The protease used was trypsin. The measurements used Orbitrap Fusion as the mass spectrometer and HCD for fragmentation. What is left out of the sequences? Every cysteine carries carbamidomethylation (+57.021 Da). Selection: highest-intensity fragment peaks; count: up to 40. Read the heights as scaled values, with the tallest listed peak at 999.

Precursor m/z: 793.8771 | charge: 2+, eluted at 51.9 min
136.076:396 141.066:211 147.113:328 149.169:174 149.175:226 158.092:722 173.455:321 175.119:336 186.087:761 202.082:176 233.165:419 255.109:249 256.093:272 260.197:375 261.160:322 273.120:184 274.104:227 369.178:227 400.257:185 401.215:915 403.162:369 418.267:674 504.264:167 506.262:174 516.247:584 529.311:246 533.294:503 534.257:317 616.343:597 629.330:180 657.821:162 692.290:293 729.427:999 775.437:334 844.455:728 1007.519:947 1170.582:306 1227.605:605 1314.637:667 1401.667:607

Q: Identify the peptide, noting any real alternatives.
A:
- NASSGYYDLSKPER	high, 99%

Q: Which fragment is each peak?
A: imm(Y) (136.08) | a2 (158.09) | y1 (175.12) | b2 (186.09) | b3-18 (255.11) | b3-17 (256.09) | b3 (273.12) | y3 (401.22) | y8^2+ (504.26) | y4 (529.31) | y5 (616.34) | y11^2+ (657.82) | y6 (729.43) | y7 (844.46) | y8 (1007.52) | y9 (1170.58) | y10 (1227.61) | y11 (1314.64) | y12 (1401.67)

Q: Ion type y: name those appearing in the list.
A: y1, y3, y4, y5, y6, y7, y8, y9, y10, y11 and y12.